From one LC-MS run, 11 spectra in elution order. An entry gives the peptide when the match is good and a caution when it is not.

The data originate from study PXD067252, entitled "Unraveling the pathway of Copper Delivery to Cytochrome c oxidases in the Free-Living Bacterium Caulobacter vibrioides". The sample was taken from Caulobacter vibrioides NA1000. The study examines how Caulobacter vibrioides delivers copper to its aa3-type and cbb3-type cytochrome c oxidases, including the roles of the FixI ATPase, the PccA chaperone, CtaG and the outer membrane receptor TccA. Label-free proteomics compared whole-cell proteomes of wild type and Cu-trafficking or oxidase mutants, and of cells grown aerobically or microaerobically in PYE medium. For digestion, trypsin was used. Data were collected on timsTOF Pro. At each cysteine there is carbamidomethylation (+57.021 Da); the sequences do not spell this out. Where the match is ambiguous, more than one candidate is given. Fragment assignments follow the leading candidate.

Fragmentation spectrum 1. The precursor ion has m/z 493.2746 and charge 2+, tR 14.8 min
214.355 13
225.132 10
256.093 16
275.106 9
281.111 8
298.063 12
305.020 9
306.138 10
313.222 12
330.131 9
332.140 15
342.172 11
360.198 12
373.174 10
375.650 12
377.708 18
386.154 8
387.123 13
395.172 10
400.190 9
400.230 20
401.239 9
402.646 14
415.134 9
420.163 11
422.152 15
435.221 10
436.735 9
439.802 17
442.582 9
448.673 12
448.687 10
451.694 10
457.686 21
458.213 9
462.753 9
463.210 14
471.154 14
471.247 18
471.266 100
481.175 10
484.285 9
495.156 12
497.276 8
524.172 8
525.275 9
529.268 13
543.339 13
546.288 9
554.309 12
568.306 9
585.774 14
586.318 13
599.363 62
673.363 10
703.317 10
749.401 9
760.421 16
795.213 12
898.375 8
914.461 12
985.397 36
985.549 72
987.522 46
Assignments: 471.266 [y5]; 599.363 [y6]; 400.230 [y4]; 256.093 [b3-H2O]; 586.318 [b6]; 313.222 [internal-LKA]; 568.306 [b6-H2O]; 497.276 [b5-H2O]
ID: ASDLKAPGAR
Assignment confidence: 90%
Other possibilities: none close
Modified residues: none; Chemical formula: C41H72N14O14; Calculated mass: 984.5352 Da; Explained intensity: 24%; Observed mass: 984.535 Da

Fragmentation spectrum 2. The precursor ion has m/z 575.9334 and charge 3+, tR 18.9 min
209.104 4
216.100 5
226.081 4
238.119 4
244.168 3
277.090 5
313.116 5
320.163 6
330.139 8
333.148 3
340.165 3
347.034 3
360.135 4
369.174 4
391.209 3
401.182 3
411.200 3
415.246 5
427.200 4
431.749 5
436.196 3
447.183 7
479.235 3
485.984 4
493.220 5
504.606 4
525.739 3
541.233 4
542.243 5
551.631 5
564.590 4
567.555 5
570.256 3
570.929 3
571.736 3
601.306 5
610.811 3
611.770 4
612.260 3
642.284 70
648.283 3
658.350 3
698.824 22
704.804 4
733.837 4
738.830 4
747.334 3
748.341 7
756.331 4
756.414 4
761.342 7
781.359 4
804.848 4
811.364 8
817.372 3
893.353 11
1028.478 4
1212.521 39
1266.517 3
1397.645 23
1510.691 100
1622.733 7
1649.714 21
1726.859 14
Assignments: 1510.691 [y12]; 642.284 [y10++]; 1212.521 [y9]; 698.824 [y11++]; 893.353 [y7]; 330.139 [b3]; 811.364 [y13-NH3++]; 447.183 [y7++]; 216.100 [b2]; 313.116 [b3-NH3]; 391.209 [internal-AYR]; 570.256 [p-NH3+++]; 436.196 [y3]; 747.334 [y12-NH3++]
ID: SQNIAYRPACETCR
Assignment confidence: 90%
Other possibilities: none close
Modified residues: only the fixed ones; Chemical formula: C69H112N24O24S2; Calculated mass: 1724.7723 Da; Explained intensity: 53%; Observed mass: 1724.778 Da

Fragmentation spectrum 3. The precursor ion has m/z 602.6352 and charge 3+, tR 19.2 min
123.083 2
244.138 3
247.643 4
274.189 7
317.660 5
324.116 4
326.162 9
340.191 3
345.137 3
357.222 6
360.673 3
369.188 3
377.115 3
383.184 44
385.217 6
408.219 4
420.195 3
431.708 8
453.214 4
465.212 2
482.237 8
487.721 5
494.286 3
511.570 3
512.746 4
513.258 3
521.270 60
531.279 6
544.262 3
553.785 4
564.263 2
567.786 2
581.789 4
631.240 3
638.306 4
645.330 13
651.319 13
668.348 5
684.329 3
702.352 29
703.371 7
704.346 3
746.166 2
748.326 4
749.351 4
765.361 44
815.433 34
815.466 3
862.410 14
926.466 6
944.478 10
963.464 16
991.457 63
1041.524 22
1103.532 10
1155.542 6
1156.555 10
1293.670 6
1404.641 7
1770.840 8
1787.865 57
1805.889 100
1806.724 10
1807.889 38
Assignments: 1805.889 [p]; 991.457 [b8]; 521.270 [y9++]; 383.184 [b6++]; 765.361 [b6]; 815.433 [y7]; 702.352 [y6]; 1041.524 [y9]; 963.464 [a8]; 862.410 [b7]; 651.319 [b5]; 645.330 [y5]; 944.478 [y8]; 326.162 [b5++]; 431.708 [b7++]; 1404.641 [y12-NH3]; 274.189 [y2]; 357.222 [a3]; 531.279 [y4]; 926.466 [y8-H2O]; 385.217 [b3]; 487.721 [b8-NH3++]; 408.219 [y7++]; 748.326 [b6-NH3]; 638.306 [b11++]; 684.329 [y6-H2O]; 244.138 [a2]; 544.262 [b9-NH3++]
ID: RDIHENPELGNQEVR
Assignment confidence: 99%
Other possibilities: none close
Modified residues: none; Chemical formula: C74H120N26O27; Calculated mass: 1804.8816 Da; Explained intensity: 69%; Observed mass: 1804.884 Da

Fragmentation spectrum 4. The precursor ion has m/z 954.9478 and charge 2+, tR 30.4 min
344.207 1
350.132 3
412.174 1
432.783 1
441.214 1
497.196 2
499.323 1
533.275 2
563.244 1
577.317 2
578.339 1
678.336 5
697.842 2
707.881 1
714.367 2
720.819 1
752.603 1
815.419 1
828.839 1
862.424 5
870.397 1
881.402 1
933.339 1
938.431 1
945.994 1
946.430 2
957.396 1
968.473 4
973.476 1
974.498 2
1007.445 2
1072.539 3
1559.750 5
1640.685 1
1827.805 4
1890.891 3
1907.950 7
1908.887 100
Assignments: 1908.887 [p]; 1559.750 [y15]; 678.336 [y13++]; 350.132 [b3]; 1072.539 [y10]; 946.430 [p-NH3++]; 714.367 [y6]; 697.842 [y14-H2O++]; 577.317 [y5]; 1007.445 [b10]; 497.196 [b4]; 815.419 [y7]; 973.476 [y9]
ID: GEYFGPGEVASTHAYAPR
Assignment confidence: 99%
Other possibilities: none close
Modified residues: none; Chemical formula: C86H121N23O27; Calculated mass: 1907.8802 Da; Explained intensity: 74%; Observed mass: 1907.881 Da

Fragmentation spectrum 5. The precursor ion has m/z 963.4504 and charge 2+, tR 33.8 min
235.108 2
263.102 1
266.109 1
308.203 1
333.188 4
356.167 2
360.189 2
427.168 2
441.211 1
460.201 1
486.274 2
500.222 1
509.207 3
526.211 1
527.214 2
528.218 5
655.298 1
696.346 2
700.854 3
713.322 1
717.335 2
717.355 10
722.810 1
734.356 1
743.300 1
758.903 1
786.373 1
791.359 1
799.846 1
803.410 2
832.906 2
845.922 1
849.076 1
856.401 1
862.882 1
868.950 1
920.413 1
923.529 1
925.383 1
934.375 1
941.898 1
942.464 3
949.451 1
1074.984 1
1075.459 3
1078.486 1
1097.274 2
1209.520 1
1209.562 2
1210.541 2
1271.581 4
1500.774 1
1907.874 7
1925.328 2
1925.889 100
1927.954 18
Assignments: 1925.889 [p]; 717.355 [y6]; 333.188 [y2]; 1271.581 [y12]; 509.207 [b4-H2O]; 1075.459 [y10]; 527.214 [b4]; 1209.562 [b11]; 235.108 [a2]; 263.102 [b2]; 655.298 [b5]; 734.356 [b6-H2O]
ID: FDYTKPVDGADPATDWK
Assignment confidence: 90%
Other possibilities: none close
Modified residues: none; Chemical formula: C88H124N20O29; Calculated mass: 1924.8843 Da; Explained intensity: 59%; Observed mass: 1924.886 Da

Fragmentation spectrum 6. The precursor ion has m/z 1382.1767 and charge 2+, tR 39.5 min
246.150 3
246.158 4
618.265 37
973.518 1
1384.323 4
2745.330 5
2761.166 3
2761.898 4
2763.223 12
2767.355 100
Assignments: 618.265 [y5]; 246.158 [y2]; 973.518 [b9]
ID: APTLGETFRPPTQTFATITDPCDAR
Assignment confidence: 60%
Other possibilities: none close
Observed mass: 2762.339 Da

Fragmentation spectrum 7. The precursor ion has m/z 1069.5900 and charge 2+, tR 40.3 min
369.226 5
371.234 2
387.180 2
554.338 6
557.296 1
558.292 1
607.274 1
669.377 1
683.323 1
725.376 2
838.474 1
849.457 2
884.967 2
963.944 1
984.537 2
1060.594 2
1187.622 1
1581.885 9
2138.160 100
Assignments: 2138.160 [p]; 1581.885 [y15]; 554.338 [y5]; 369.226 [y3]; 371.234 [b4]; 984.537 [y19++]; 1060.594 [p-H2O++]; 1187.622 [y11]; 557.296 [b6]; 838.474 [b9]; 669.377 [y6]
ID: AVLSADPALLNSFAVDGKPPR
Assignment confidence: 90%
Other possibilities: none close
Modified residues: none; Chemical formula: C96H156N26O29; Calculated mass: 2137.1532 Da; Explained intensity: 92%; Observed mass: 2137.165 Da

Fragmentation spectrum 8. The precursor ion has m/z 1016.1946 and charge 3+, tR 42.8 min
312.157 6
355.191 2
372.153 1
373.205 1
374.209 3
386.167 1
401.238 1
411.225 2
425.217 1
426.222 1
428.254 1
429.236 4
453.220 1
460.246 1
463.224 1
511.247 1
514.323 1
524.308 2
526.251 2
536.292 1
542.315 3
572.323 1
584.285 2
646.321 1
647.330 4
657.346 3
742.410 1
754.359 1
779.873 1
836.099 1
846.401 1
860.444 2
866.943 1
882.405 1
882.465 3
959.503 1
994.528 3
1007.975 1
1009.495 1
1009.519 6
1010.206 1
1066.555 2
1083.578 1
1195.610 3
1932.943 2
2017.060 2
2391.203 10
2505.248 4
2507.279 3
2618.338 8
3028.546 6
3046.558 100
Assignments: 3046.558 [p]; 2618.338 [y25]; 312.157 [b3-H2O]; 1009.519 [y19-H2O++]; 429.236 [b4]; 2505.248 [y24]; 657.346 [b6]; 1195.610 [y23++]; 542.315 [b5]; 882.465 [y9]; 584.285 [y6]; 524.308 [b5-H2O]; 411.225 [b4-H2O]; 1010.206 [p-H2O+++]; 514.323 [a5]; 426.222 [y4]; 401.238 [a4]
ID: ESLVLDPSVAHDFKEGDLVLAQVGTHGGR
Assignment confidence: 60%
Other possibilities: none close
Observed mass: 3045.562 Da

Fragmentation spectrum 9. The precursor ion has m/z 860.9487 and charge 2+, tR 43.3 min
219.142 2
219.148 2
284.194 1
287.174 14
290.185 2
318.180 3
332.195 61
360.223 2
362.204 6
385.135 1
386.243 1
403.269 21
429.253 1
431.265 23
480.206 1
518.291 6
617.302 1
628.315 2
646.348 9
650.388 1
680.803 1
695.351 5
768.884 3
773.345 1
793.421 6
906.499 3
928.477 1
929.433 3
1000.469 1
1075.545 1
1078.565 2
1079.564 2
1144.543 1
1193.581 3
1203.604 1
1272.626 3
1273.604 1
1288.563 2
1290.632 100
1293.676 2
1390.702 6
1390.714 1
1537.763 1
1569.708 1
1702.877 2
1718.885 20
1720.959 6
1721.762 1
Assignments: 1290.632 [y13]; 332.195 [b3]; 431.265 [b4]; 403.269 [a4]; 646.348 [y7]; 518.291 [y6]; 362.204 [y4]; 793.421 [y8]; 695.351 [y14++]; 1272.626 [y13-H2O]; 1193.581 [y12]; 318.180 [internal-AFV]; 906.499 [y9]; 768.884 [y15++]; 1078.565 [y11]; 1203.604 [b11]; 928.477 [b9]; 1273.604 [y13-NH3]; 385.135 [internal-PDGD]; 1075.545 [b10]
ID: IAFVPDGDLFQGVASGK
Assignment confidence: 99%
Other possibilities: none close
Modified residues: none; Chemical formula: C79H121N19O24; Calculated mass: 1719.8832 Da; Explained intensity: 76%; Observed mass: 1719.883 Da

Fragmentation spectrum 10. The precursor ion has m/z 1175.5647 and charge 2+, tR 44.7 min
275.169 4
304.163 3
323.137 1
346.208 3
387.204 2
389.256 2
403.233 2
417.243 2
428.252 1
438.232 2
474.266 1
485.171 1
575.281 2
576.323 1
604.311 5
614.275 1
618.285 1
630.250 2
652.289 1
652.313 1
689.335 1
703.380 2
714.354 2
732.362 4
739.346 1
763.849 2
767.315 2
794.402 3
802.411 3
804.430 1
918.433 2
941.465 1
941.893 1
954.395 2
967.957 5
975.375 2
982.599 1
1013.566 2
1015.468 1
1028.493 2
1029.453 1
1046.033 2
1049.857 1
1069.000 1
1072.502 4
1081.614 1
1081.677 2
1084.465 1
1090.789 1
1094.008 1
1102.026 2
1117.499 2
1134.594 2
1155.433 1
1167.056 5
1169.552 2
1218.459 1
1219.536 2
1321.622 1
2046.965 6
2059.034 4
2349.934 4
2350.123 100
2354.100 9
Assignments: 2350.123 [p]; 2046.965 [y19]; 1167.056 [p-NH3++]; 1072.502 [y10]; 275.169 [y3]; 304.163 [b3]; 802.411 [b8]; 346.208 [y4]; 794.402 [y8]; 403.233 [y5]; 714.354 [b7-NH3]; 417.243 [b4]; 389.256 [a4]; 1102.026 [y21++]; 474.266 [b5]; 652.289 [y12-NH3++]; 1015.468 [y19-NH3++]
ID: FGVIGEQADLTFDYDYLGAGAK
Assignment confidence: 90%
Other possibilities: none close
Modified residues: none; Chemical formula: C108H156N24O35; Calculated mass: 2349.1165 Da; Explained intensity: 61%; Observed mass: 2349.115 Da

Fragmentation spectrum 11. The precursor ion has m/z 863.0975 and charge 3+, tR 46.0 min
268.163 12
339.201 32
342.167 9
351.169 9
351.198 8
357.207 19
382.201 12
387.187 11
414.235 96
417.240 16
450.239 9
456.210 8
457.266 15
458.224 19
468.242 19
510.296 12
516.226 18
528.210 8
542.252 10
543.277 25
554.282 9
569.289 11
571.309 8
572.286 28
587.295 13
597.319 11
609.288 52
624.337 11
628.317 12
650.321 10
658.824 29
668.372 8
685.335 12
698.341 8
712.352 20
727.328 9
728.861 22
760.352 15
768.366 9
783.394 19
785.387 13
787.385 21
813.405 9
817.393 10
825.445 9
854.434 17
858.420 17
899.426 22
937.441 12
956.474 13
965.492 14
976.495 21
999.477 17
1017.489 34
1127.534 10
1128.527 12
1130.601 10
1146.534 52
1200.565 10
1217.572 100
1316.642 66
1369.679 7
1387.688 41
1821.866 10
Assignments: 1217.572 [b12]; 414.235 [y5]; 1316.642 [b13]; 1146.534 [b11]; 1387.688 [b14]; 1017.489 [b10]; 339.201 [internal-PVAA]; 572.286 [b5]; 543.277 [y6]; 999.477 [b10-H2O]; 760.352 [b7]; 457.266 [b4]; 268.163 [internal-PVA]; 1128.527 [b11-H2O]; 387.187 [internal-GTVE]; 554.282 [b5-H2O]; 1369.679 [b14-H2O]
ID: LTELDGMGTVEAVAASIDSALEPVAAG
Assignment confidence: 90%
Other possibilities: none close
Modified residues: none; Chemical formula: C110H183N27O42S; Calculated mass: 2586.2735 Da; Explained intensity: 47%; Observed mass: 2586.271 Da